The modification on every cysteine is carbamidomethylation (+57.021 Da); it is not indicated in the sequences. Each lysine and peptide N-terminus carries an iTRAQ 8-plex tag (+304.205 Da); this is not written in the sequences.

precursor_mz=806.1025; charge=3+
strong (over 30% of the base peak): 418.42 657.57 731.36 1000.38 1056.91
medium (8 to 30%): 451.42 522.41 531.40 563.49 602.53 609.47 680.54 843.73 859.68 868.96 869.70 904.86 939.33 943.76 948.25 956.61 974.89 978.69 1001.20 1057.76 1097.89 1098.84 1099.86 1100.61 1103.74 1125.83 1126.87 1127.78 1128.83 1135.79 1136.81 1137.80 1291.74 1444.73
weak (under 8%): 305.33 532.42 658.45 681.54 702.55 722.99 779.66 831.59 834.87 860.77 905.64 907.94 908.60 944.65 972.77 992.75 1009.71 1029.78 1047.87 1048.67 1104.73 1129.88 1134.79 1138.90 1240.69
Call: unidentified
Measured neutral mass: 2415.286 Da

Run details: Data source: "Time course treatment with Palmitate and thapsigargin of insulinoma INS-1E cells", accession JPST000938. Biological source: Rattus rattus. Sample conditions: material: INS-1E insulinoma cells; strain: INS-1E. The peptides come from proteins digested with trypsin. The mass spectrometer used was LTQ Orbitrap Velos, with CID as the fragmentation method. Fragment m/z values are accurate only to about 0.5.